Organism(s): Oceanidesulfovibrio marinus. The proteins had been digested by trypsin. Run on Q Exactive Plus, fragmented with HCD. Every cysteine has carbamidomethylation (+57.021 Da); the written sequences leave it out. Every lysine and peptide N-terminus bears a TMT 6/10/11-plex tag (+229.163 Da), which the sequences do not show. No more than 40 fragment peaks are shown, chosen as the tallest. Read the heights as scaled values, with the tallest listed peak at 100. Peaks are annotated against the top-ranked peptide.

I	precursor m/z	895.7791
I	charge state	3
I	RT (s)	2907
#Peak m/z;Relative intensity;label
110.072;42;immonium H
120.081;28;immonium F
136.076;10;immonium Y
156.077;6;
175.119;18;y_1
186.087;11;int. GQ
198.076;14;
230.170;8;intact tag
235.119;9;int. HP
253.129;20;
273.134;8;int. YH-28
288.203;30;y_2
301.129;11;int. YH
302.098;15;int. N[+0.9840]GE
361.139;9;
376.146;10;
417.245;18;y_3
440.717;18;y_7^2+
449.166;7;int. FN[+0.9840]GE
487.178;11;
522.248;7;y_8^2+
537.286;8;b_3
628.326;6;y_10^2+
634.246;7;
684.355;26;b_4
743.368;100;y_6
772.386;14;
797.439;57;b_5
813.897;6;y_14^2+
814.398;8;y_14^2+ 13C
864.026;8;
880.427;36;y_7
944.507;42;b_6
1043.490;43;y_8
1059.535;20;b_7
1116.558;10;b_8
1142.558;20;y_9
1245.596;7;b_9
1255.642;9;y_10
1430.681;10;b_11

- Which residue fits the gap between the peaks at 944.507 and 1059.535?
  The observed gap, 115.028, agrees with the residue mass of asparagine (N) with deamidation, 115.027.

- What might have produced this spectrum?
  GYSFLFN[+0.9840]GEGQLVYHPNDELR
Chance of being right: 99%